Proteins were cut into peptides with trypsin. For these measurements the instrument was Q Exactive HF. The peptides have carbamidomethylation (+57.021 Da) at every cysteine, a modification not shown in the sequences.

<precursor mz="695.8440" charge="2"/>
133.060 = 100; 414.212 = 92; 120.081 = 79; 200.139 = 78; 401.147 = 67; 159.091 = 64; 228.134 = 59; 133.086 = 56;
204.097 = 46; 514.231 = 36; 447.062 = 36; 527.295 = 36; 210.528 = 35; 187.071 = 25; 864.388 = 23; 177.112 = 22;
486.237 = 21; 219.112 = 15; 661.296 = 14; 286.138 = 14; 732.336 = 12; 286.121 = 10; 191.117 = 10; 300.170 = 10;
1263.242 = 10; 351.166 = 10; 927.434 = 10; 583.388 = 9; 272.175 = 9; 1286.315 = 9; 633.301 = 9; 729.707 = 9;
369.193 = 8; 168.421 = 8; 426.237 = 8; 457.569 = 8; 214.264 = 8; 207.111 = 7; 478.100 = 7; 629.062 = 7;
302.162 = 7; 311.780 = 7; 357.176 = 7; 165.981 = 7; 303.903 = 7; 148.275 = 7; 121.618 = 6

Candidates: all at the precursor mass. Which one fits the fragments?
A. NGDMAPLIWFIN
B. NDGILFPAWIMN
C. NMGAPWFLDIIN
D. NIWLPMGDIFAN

NIWLPMGDIFAN, option D.

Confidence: secure
Assignments: 120.081 immonium F, 133.060 y1, 159.091 immonium W, 187.071 y2-NH3, 191.117 internal FA-CO, 200.139 a2, 204.097 y2, 219.112 internal FA, 228.134 b2, 272.175 internal IW-CO, 286.121 internal PMG, 286.138 internal GDI, 300.170 internal IW, 351.166 y3, 401.147 internal PMGD, 414.212 b3, 514.231 internal PMGDI, 527.295 b4, 661.296 internal PMGDIF, 864.388 y8, 927.434 b8